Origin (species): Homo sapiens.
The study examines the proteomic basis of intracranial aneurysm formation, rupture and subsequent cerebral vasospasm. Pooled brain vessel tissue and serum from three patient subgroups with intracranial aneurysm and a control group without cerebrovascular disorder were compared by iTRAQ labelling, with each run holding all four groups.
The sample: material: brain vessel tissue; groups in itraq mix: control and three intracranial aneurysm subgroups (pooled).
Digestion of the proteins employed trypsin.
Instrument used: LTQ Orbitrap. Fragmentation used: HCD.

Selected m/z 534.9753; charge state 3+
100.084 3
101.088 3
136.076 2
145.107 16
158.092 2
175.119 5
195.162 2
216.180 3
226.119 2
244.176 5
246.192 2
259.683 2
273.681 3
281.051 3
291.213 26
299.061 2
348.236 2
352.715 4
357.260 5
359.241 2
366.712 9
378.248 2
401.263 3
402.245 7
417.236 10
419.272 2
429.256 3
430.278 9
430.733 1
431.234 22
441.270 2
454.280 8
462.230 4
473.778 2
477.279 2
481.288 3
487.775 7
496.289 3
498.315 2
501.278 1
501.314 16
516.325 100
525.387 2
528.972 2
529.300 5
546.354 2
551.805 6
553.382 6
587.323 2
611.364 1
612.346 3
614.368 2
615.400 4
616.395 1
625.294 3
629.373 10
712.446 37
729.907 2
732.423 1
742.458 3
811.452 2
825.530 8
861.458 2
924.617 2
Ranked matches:
1) [iTRAQ4plex]-K[iTRAQ4plex]EE[Carbamidomethyl]ELQAALAR - fairly confident, 85%
2) another sequence or form - doubtful, 15%
Formula: C63[13C]6H119N19[15N]2O22
Monoisotopic mass: 1601.8981 Da
Error: +3.7 ppm
Explained intensity: 27%
Measured neutral mass: 1601.904 Da
Peak annotations: [(431.23, "b4(2+)"), (501.31, "y5"), (629.37, "y6"), (430.28, "y4"), (366.71, "b3(2+)"), (487.78, "b5(2+)"), (551.81, "b6(2+)"), (175.12, "y1"), (529.30, "prec-NH3(3+)"), (612.35, "y6-NH3"), (273.68, "b2(2+)"), (742.46, "y7"), (359.24, "y3"), (587.32, "b7(2+)"), (861.46, "b4"), (158.09, "y1-NH3"), (546.35, "b2"), (528.97, "prec-H2O(3+)"), (732.42, "b3")]